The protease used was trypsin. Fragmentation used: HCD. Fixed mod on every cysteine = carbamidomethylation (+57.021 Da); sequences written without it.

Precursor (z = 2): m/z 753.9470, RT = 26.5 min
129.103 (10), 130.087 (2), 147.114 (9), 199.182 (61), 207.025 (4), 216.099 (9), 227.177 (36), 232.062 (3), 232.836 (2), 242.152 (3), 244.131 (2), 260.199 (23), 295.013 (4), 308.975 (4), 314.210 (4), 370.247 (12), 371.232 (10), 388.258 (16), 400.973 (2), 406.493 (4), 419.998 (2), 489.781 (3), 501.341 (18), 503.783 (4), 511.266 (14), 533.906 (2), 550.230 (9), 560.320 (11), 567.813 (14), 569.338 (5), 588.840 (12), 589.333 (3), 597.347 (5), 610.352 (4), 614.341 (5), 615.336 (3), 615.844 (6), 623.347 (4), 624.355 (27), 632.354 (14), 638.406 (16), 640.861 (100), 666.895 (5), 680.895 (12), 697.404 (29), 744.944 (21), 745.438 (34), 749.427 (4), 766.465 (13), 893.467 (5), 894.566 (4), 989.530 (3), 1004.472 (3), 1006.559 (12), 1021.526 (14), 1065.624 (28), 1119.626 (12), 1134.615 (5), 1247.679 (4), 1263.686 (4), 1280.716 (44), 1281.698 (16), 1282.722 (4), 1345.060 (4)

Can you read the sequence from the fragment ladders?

With a charge of 2+, the precursor at m/z 753.9470 amounts to 1505.879 Da as a neutral molecule.

y series, C-terminal end first, starting from the mass of water plus a proton (19.018):
y1 147.114: +128.096 = K
y2 260.199: +113.085 = L/I
y3 388.258: +128.059 = Q
y4 501.341: +113.083 = L/I
y5 638.406: +137.065 = H
y6 766.465: +128.059 = Q
y7 894.566: +128.101 = K
y9 1065.624: +171.058 = maybe G + N; order not shown
y11 1280.716: +215.092 = maybe N + T, or Q + S; order not shown
What remains between the final y ion and the whole peptide (MH+)? 226.17 = a mass that would fit L/I + L/I

The b series is read from the N-terminus and starts from a proton (1.007):
b2 227.177: +226.170 = a mass that would fit L/I + L/I
b3 314.210: +87.033 = S
b ion 1006.559: +692.349 = an unread stretch
b ion 1119.626: +113.067 = L/I
b ion 1247.679: +128.053 = Q
Difference between MH+ less water and the last b ion: 241.20 = maybe K + L/I; order not shown

Joining the ladders at b 314.210 and y 1065.624: 128.06 = Q

Combined: [gap 226.170]SQ[gap 171.058]KQHLQLK. These steps give only the mass of each gap. Mass does not tell L from I, so L stands for either.

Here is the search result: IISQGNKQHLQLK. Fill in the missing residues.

- II: calculated 226.168, observed 226.170
- GN: calculated 171.064, observed 171.058
Calculated mass 1505.868 Da; observed 1505.879 Da.

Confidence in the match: high, 99%
Fragment assignments: 147.114 y1; 260.199 y2; 388.258 y3; 501.341 y4; 638.406 y5; 766.465 y6; 894.566 y7; 1065.624 y9; 597.347 y10²⁺; 1280.716 y11; 640.861 y11²⁺; 697.404 y12²⁺; 227.177 b2; 314.210 b3; 1006.559 b9; 503.783 b9²⁺; 1119.626 b10; 560.320 b10²⁺; 1247.679 b11; 624.355 b11²⁺; 680.895 b12²⁺; 129.103 y1-H2O; 130.087 y1-NH3; 370.247 y3-H2O; 371.232 y3-NH3; 749.427 y6-NH3; 588.840 y10-NH3²⁺; 1263.686 y11-NH3; 632.354 y11-NH3²⁺; 989.530 b9-NH3; 615.336 b11-H2O²⁺; 615.844 b11-NH3²⁺; 199.182 a2; 744.944 precursor-H2O²⁺; 745.438 precursor-NH3²⁺; 216.099 int SQ; 242.152 int LQ